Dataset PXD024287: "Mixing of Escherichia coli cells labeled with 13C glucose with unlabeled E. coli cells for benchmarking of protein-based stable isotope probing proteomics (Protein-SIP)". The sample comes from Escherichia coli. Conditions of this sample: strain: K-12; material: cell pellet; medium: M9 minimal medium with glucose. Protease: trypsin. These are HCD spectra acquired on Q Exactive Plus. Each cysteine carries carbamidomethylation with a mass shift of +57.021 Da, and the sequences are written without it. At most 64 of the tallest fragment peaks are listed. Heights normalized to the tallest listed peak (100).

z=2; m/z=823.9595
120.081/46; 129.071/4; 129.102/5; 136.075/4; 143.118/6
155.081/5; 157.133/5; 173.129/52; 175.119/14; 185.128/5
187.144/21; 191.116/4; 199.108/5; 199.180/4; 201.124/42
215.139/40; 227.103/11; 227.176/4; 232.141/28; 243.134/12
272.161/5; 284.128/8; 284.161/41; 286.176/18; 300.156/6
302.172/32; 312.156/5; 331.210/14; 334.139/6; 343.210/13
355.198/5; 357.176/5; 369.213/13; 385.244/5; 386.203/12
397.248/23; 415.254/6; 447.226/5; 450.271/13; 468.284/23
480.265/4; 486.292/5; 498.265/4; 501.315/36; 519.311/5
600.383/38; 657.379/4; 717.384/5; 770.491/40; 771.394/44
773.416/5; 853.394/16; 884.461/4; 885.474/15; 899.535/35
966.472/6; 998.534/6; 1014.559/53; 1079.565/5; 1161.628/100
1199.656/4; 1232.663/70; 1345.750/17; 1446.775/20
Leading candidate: TVTLAFDEGIVGLVGR
How sure: secure, 99%
Mods: none; Calculated mass: 1645.9039 Da; Precursor error: +0.3 ppm; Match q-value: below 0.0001; Protein: Phosphoenolpyruvate-dependent phosphotransferase system (ptsP, P37177); Species: Escherichia coli; Residues the ladder does not order: T1-V2, G9-I10, G12-L13
Labelled peaks: 1161.628 y11, 1232.663 y12, 1014.559 y10, 173.129 a2, 120.081 immonium F, 201.124 b2, 284.161 b3-H2O, 770.491 y8, 215.139 internal TL, 600.383 y6, 501.315 y5, 899.535 y9, 302.172 b3, 232.141 y2, 468.284 b5-H2O, 397.248 b4-H2O, 187.144 internal TL-CO, 286.176 internal TLA, 1345.750 y13, 331.210 y3, 175.119 y1, 450.271 y9++, 334.139 internal AFD, 415.254 b4, 300.156 internal EGI, 185.128 internal LA, 486.292 b5, 447.226 internal LAFD, 157.133 internal LA-CO, 385.244 internal VTLA